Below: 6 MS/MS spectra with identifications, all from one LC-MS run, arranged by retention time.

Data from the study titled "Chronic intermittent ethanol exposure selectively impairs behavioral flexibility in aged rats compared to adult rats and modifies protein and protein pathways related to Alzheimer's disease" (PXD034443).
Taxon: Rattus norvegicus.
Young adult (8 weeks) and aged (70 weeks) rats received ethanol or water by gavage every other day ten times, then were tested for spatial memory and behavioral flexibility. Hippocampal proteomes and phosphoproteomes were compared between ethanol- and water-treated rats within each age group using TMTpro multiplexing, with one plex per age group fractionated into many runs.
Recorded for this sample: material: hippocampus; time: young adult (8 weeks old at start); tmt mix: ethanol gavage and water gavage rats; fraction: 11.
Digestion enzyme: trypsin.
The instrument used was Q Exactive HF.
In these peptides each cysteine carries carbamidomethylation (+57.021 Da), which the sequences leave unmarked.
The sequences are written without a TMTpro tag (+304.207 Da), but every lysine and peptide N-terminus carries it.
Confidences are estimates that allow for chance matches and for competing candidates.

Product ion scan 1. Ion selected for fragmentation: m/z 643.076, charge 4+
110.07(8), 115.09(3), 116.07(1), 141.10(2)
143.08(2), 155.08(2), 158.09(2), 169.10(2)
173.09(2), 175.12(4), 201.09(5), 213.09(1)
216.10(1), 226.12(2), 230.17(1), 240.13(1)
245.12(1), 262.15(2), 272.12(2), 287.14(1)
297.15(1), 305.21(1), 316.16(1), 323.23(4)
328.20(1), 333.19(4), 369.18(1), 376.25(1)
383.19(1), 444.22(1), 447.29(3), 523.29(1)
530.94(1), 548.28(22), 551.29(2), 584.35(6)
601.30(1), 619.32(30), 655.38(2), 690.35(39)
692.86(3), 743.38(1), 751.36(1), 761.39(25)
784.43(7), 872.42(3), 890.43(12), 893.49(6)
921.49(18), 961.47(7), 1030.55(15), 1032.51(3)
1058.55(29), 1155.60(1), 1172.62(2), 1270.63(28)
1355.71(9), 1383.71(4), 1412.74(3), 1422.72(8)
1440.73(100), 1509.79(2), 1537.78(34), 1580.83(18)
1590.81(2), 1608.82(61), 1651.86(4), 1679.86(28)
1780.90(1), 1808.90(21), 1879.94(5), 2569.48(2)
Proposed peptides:
1. AAHAEHHPDLGPAAEAAASQASR | very high
Bond coverage: 21 of 22; From protein: Ubiquitin carboxyl-terminal hydrolase 19 (Usp19, Q6J1Y9)
Annotation:
* 110.07 = H immonium
* 115.09 = internal-AA-CO
* 141.10 = internal-PA-CO
* 143.08 = internal-AA
* 155.08 = internal-GP
* 158.09 = y1-NH3
* 169.10 = internal-PA
* 173.09 = internal-AE-CO
* 175.12 = y1
* 201.09 = internal-AE
* 213.09 = internal-PD
* 216.10 = internal-SQ
* 226.12 = internal-GPA
* 240.13 = internal-PAA
* 245.12 = y2-NH3
* 262.15 = y2
* 272.12 = internal-AAE
* 287.14 = internal-ASQ
* 297.15 = internal-GPAA
* 305.21 = whole tag
* 316.16 = y3-NH3
* 328.20 = b4(2+)
* 333.19 = y3
* 369.18 = internal-PAAE
* 376.25 = b1
* 383.19 = internal-PDLG
* 444.22 = y4-NH3
* 447.29 = b2
* 548.28 = y5
* 551.29 = internal-PDLGPA
* 584.35 = b3
* 601.30 = y6-H2O
* 619.32 = y6
* 655.38 = b4
* 690.35 = y7
* 743.38 = y8-H2O
* 761.39 = y8
* 784.43 = b5
* 872.42 = y9-H2O
* 890.43 = y9
* 893.49 = a6
* 921.49 = b6
* 961.47 = y10
* 1030.55 = a7
* 1032.51 = y11
* 1058.55 = b7
* 1155.60 = b8
* 1270.63 = b9
* 1355.71 = a10
* 1383.71 = b10
* 1412.74 = a11
* 1422.72 = b11-H2O
* 1440.73 = b11
* 1509.79 = a12
* 1537.78 = b12
* 1580.83 = a13
* 1590.81 = b13-H2O
* 1608.82 = b13
* 1651.86 = a14
* 1679.86 = b14
* 1780.90 = a15
* 1808.90 = b15
* 1879.94 = b16

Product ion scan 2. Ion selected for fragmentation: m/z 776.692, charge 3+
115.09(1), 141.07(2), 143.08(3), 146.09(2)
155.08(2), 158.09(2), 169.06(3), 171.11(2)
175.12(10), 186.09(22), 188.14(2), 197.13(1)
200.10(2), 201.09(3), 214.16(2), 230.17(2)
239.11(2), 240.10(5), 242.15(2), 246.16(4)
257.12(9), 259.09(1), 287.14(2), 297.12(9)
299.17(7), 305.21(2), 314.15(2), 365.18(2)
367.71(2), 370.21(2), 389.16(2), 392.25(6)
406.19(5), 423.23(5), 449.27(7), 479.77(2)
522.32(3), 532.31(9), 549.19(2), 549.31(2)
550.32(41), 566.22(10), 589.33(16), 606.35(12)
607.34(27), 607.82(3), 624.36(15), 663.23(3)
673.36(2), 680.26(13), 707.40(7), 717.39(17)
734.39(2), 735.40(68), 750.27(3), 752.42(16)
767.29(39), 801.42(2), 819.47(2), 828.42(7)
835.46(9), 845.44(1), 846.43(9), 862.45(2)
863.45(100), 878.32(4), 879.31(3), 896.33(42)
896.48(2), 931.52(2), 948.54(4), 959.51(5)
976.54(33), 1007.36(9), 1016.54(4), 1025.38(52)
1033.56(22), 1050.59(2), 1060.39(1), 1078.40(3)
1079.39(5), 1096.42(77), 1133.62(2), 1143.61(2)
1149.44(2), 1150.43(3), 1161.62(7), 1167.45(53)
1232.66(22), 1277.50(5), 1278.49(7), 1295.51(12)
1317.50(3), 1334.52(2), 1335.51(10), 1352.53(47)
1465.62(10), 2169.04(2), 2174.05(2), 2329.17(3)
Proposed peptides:
1. SGTGQQLGQAAEESNCCAR | very high
Bond coverage: 18 of 18; From protein: Phospholipid scramblase 3 (Plscr3, Q6QBQ4)
Annotation:
* 115.09 = internal-AA-CO
* 143.08 = internal-AA
* 158.09 = y1-NH3
* 171.11 = internal-LG
* 175.12 = y1
* 186.09 = internal-GQ
* 200.10 = internal-QA
* 201.09 = internal-AE
* 214.16 = internal-QL-CO
* 242.15 = internal-QL
* 246.16 = y2
* 257.12 = internal-QQ
* 259.09 = internal-EE
* 287.14 = internal-TGQ
* 299.17 = internal-QLG
* 305.21 = whole tag
* 314.15 = internal-GQQ
* 370.21 = internal-QQL
* 389.16 = y3-NH3
* 392.25 = b1
* 406.19 = y3
* 449.27 = b2
* 522.32 = a3
* 532.31 = b3-H2O
* 549.19 = y4-NH3
* 550.32 = b3
* 566.22 = y4
* 589.33 = b4-H2O
* 607.34 = b4
* 663.23 = y5-NH3
* 680.26 = y5
* 707.40 = a5
* 717.39 = b5-H2O
* 735.40 = b5
* 750.27 = y6-NH3
* 767.29 = y6
* 835.46 = a6
* 845.44 = b6-H2O
* 846.43 = b6-NH3
* 863.45 = b6
* 878.32 = y7-H2O
* 879.31 = y7-NH3
* 896.33 = y7
* 948.54 = a7
* 959.51 = b7-NH3
* 976.54 = b7
* 1007.36 = y8-H2O
* 1016.54 = b8-NH3
* 1025.38 = y8
* 1033.56 = b8
* 1078.40 = y9-H2O
* 1079.39 = y9-NH3
* 1096.42 = y9
* 1133.62 = a9
* 1143.61 = b9-H2O
* 1149.44 = y10-H2O
* 1150.43 = y10-NH3
* 1161.62 = b9
* 1167.45 = y10
* 1232.66 = b10
* 1277.50 = y11-H2O
* 1278.49 = y11-NH3
* 1295.51 = y11
* 1334.52 = y12-H2O
* 1335.51 = y12-NH3
* 1352.53 = y12
* 1465.62 = y13

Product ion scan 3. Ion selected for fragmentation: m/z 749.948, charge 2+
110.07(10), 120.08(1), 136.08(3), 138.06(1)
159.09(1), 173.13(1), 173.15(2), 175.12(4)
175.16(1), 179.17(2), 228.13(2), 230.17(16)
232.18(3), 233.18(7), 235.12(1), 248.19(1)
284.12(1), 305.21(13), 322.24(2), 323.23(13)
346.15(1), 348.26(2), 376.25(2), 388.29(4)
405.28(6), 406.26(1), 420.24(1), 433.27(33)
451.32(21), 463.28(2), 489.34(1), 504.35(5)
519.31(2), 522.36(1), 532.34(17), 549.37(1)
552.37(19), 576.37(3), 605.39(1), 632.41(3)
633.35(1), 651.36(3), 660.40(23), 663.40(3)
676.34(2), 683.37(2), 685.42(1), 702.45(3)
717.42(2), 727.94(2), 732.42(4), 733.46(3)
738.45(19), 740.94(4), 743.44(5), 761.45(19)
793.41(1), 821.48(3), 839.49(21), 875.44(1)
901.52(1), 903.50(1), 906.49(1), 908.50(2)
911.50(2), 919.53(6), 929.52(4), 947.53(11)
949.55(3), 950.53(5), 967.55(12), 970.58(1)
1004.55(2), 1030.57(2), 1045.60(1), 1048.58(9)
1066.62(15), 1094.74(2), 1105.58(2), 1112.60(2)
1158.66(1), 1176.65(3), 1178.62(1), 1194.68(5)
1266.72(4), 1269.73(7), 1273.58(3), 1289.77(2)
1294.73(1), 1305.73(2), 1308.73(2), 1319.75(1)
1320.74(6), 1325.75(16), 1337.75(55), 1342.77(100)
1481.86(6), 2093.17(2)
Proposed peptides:
1. QVQTWTK | very high
Bond coverage: 6 of 6
Annotation:
* 159.09 = W immonium
* 228.13 = internal-VQ
* 305.21 = whole tag
* 405.28 = a1
* 433.27 = b1
* 451.32 = y1
* 504.35 = a2
* 532.34 = b2
* 552.37 = y2
* 632.41 = a3
* 660.40 = b3
* 733.46 = a4
* 738.45 = y3
* 740.94 = p-H2O(2+)
* 743.44 = b4-H2O
* 761.45 = b4
* 821.48 = y4-H2O
* 839.49 = y4
* 919.53 = a5
* 929.52 = b5-H2O
* 947.53 = b5
* 949.55 = y5-H2O
* 950.53 = y5-NH3
* 967.55 = y5
* 1030.57 = b6-H2O
* 1048.58 = b6
* 1066.62 = y6

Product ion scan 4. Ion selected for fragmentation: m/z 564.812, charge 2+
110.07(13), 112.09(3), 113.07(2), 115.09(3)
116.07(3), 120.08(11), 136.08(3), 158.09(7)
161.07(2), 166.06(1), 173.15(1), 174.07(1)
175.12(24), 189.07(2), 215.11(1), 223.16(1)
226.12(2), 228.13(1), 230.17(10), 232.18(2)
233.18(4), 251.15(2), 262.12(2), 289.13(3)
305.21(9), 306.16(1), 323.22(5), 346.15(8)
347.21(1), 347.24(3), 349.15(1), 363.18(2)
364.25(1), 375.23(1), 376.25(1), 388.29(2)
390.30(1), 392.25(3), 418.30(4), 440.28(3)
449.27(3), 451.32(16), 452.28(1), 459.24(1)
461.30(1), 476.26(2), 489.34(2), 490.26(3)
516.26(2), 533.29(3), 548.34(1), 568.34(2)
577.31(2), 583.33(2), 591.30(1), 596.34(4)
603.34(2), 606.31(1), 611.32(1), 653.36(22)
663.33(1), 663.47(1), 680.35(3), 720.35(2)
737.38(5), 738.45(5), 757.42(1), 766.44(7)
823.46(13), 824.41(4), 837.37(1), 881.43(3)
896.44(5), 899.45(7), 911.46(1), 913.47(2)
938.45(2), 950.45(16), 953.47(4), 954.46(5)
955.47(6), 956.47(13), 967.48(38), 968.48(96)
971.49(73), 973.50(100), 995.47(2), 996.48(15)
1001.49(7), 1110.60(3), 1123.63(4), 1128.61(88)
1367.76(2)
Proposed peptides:
1. SGFGIGMR | very high
Bond coverage: 7 of 7; From protein: Glutamate receptor ionotropic, NMDA 1 (Grin1, P35439)
Annotation:
* 112.09 = R-NH3 immonium
* 120.08 = F immonium
* 158.09 = y1-NH3
* 175.12 = y1
* 289.13 = y2-NH3
* 305.21 = whole tag
* 306.16 = y2
* 346.15 = y3-NH3
* 363.18 = y3
* 364.25 = a1
* 392.25 = b1
* 449.27 = b2
* 459.24 = y4-NH3
* 476.26 = y4
* 516.26 = y5-NH3
* 533.29 = y5
* 568.34 = a3
* 596.34 = b3
* 653.36 = b4
* 663.33 = y6-NH3
* 680.35 = y6
* 720.35 = y7-NH3
* 737.38 = y7
* 738.45 = a5
* 766.44 = b5
* 823.46 = b6
* 1128.61 = p

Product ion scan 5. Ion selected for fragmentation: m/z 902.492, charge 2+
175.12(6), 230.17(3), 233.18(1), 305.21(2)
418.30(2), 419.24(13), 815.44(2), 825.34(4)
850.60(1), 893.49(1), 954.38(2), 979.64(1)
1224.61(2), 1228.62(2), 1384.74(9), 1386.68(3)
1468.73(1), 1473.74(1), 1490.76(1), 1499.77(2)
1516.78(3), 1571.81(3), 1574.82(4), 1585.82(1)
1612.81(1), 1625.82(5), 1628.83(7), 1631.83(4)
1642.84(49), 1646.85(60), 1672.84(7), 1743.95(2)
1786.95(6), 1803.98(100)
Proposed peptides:
1. LKECMDMLR | high
Bond coverage: 6 of 8; From protein: Glutaminase kidney isoform, mitochondrial (Gls, P13264)
Annotation:
* 175.12 = y1
* 305.21 = whole tag
* 418.30 = b1
* 419.24 = y3
* 815.44 = b8(2+)
* 825.34 = y6
* 850.60 = b2
* 893.49 = p-H2O(2+)
* 954.38 = y7
* 979.64 = b3
* 1386.68 = y8
* 1516.78 = b7
* 1803.98 = p

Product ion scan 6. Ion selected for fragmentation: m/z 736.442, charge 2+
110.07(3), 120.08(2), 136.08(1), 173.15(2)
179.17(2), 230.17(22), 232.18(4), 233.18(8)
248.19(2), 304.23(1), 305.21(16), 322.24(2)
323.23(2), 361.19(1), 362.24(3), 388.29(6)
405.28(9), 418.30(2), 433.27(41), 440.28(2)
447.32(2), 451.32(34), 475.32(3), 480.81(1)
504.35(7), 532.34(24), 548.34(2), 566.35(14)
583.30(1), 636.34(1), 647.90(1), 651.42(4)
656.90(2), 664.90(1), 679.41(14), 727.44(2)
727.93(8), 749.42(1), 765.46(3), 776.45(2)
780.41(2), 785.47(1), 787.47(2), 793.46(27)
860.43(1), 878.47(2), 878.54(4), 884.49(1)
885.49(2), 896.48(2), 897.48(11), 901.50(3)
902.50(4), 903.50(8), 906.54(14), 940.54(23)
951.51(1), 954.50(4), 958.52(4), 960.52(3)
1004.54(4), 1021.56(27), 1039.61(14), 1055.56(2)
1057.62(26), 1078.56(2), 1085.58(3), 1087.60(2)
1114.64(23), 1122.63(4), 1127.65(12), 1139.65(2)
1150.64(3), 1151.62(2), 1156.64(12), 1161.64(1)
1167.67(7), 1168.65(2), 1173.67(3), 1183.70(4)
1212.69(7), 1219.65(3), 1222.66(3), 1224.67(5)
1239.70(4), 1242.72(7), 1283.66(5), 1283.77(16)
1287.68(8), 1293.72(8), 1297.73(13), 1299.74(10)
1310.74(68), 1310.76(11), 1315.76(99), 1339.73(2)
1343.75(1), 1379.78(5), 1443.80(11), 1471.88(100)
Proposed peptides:
1. QVFNLDK | very high
Bond coverage: 6 of 6; From protein: Diacylglycerol kinase gamma (Dgkg, P49620)
Annotation:
* 120.08 = F immonium
* 305.21 = whole tag
* 361.19 = internal-VFN
* 405.28 = a1
* 433.27 = b1
* 451.32 = y1
* 504.35 = a2
* 532.34 = b2
* 548.34 = y2-H2O
* 566.35 = y2
* 651.42 = a3
* 679.41 = b3
* 727.44 = p-H2O(2+)
* 727.93 = p-NH3(2+)
* 765.46 = a4
* 776.45 = y4-NH3
* 793.46 = b4
* 878.54 = a5
* 906.54 = b5
* 940.54 = y5
* 1004.54 = b6-NH3
* 1021.56 = b6
* 1039.61 = y6
* 1471.88 = p